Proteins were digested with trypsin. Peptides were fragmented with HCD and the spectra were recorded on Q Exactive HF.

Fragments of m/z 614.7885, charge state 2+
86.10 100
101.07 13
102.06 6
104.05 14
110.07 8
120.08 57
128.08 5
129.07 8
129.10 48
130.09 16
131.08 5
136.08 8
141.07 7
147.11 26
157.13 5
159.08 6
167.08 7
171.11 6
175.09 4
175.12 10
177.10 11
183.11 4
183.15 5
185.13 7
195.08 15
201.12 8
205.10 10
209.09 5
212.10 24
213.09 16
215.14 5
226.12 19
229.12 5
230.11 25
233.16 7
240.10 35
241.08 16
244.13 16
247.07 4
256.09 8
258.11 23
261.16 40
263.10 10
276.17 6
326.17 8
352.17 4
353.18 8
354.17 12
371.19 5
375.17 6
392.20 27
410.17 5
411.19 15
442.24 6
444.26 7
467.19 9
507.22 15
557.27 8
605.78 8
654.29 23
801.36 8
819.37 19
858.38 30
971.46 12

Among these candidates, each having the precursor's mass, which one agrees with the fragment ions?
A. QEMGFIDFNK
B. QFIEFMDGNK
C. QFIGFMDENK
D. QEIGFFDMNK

D.

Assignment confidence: 99%
Peak labels: immonium L/I 86.10; immonium F 120.08; y1-H2O 129.10; y2 261.16; b2-H2O 240.10; y7 858.38; y3 392.20; y1 147.11; a2 230.11; b2 258.11; y5 654.29; b7-H2O 819.37; y1-NH3 130.09; b2-NH3 241.08; y2-NH3 244.13; y4 507.22; b4-NH3 411.19; immonium M 104.05; a1 101.07; b3-NH3 354.17; y8 971.46; int(GF-CO) 177.10; int(FD) 263.10; int(GF) 205.10; int(GFFD) 467.19; y6 801.36; prec-H2O++ 605.78; b5-H2O 557.27; b3-H2O 353.18; int(IG) 171.11; immonium E 102.06; y3-NH3 375.17; int(FFD) 410.17; b3 371.19; int(DM) 247.07; int(GFF) 352.17